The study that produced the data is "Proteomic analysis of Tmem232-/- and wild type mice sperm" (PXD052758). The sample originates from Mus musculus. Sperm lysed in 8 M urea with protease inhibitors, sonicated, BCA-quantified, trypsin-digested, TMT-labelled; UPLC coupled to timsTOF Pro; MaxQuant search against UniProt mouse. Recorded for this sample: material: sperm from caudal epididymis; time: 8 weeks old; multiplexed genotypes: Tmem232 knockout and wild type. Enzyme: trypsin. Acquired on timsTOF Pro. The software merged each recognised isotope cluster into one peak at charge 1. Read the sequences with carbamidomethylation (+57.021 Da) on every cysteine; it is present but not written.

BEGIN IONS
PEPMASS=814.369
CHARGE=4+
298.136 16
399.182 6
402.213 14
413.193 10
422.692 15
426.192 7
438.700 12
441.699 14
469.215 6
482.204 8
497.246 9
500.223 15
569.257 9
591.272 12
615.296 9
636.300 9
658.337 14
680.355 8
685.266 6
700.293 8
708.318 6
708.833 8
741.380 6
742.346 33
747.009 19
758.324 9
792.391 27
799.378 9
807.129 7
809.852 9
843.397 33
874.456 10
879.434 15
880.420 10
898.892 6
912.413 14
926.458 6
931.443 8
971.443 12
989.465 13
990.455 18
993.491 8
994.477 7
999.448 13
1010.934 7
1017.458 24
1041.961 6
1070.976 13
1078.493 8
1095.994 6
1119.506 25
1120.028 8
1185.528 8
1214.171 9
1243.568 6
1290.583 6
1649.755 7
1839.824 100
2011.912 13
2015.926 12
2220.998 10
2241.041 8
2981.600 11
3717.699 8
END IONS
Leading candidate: SASRPDAGTSSPEATPLDQDMFNSFHFWR
Confidence in the match: 90%
Modifications: none | Calculated monoisotopic mass: 3253.4523 Da | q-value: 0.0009 | Protein: Serine/threonine-protein phosphatase 4 regulatory subunit 1 (Ppp4r1, Q8K2V1) | Residues: 433-461 | Taxon: Mus musculus | Stretches of unproven order: S1-R4, P5-G8, A14-T15, P16-D20, M21-F22, F25-R29
Peak identities:
mz,ion
402.213,b4
413.193,b9-H2O++
497.246,y7++
500.223,b11-H2O++
569.257,int. PLDQD
636.300,y9++
700.293,int. PLDQDM
708.318,b15++
742.346,b8
792.391,y5
809.852,prec-H2O++++
843.397,b9
879.434,y6
912.413,b10-H2O
989.465,a11
999.448,b11-H2O
1017.458,b11
1070.976,y17++
1119.506,y18++
1243.568,b13
1839.824,y14
2011.912,y16
2220.998,y18-NH3